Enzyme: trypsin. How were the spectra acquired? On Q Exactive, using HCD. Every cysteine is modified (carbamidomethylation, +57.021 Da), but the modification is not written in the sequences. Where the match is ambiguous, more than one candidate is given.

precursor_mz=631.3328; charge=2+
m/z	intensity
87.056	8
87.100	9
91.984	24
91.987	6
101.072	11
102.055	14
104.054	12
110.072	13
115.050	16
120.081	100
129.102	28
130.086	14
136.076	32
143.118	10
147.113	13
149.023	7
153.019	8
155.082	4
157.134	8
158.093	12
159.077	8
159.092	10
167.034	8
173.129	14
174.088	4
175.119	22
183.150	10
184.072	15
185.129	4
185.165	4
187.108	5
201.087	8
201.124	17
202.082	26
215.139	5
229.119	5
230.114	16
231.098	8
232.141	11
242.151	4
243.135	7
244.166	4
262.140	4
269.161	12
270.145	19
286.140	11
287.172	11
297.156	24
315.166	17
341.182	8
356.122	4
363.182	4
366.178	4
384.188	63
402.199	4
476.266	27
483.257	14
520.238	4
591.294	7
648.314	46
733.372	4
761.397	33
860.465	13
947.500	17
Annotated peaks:
m/z 87.06: a1
m/z 104.05: M immonium
m/z 115.05: b1
m/z 158.09: y1-NH3
m/z 173.13: int SL-CO
m/z 174.09: a2
m/z 175.12: y1
m/z 184.07: b2-H2O
m/z 187.11: int SV
m/z 201.12: int SL
m/z 202.08: b2
m/z 229.12: int DL
m/z 232.14: y2
m/z 286.14: int LGD
m/z 287.17: a3
m/z 297.16: b3-H2O
m/z 315.17: b3
m/z 363.18: y3
m/z 384.19: b4-H2O
m/z 402.20: b4
m/z 476.27: y4
m/z 483.26: b5-H2O
m/z 591.29: y5
m/z 648.31: y6
m/z 761.40: y7
m/z 860.47: y8
m/z 947.50: y9
Possible sequences: {"[Carbamyl]-ASLSVLGDLMGR": "90%"}
Elemental formula: C52H92N16O18S; Matched intensity: 50%; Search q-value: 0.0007; Order not shown by the fragments: none